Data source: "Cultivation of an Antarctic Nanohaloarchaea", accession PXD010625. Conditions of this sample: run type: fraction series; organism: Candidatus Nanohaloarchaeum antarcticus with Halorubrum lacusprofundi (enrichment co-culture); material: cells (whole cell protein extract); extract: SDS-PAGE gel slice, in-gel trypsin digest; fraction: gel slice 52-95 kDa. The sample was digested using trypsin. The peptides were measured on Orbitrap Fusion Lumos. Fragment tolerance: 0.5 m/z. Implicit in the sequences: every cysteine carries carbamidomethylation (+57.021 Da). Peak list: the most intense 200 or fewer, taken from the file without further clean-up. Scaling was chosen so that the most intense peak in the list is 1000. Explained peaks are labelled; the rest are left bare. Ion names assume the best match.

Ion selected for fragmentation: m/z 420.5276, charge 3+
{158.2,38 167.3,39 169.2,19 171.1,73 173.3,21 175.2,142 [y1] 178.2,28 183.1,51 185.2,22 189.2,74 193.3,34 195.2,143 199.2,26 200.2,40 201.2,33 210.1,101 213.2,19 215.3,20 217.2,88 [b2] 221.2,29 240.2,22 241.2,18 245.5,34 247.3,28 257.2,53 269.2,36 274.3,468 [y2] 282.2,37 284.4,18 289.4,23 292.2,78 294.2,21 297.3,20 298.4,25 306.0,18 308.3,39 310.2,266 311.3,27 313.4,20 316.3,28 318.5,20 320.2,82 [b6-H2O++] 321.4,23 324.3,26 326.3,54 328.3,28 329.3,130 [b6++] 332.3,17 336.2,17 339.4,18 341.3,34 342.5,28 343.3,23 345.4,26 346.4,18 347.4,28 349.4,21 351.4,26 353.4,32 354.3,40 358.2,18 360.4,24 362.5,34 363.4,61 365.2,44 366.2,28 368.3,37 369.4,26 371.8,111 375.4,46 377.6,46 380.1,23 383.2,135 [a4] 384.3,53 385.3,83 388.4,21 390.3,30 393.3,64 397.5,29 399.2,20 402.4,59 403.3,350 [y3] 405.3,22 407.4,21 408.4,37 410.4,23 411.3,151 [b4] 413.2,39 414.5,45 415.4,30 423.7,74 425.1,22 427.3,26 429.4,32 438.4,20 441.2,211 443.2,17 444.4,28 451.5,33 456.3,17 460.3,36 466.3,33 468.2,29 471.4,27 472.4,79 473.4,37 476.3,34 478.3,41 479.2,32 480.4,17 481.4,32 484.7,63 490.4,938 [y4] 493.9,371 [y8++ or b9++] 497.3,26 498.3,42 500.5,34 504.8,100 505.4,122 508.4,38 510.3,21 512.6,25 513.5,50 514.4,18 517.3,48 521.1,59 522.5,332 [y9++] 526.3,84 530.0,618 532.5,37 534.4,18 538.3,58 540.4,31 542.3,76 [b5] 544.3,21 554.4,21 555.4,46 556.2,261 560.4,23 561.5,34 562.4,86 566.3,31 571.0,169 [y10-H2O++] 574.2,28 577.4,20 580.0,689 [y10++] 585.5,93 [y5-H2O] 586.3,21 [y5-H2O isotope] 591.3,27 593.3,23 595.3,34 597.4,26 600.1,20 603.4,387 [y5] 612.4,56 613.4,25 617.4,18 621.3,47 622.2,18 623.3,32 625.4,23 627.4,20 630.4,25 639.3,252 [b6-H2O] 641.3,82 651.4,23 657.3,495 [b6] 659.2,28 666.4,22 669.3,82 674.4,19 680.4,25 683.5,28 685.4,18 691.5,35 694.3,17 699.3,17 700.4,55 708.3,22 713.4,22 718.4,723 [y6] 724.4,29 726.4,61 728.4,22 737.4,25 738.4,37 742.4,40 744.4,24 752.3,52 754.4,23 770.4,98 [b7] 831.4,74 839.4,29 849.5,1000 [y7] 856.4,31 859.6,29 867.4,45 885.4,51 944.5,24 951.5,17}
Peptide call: TDGHMDISEVR - very high, 99%
PTMs: none
Formula: C50H82N16O20S
Calculated mass: 1258.5612 Da
Precursor mass error: -0.2 ppm
Backbone bonds with an ion: 9 of 10
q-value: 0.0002
Order not fixed by the main ion series: G3-H4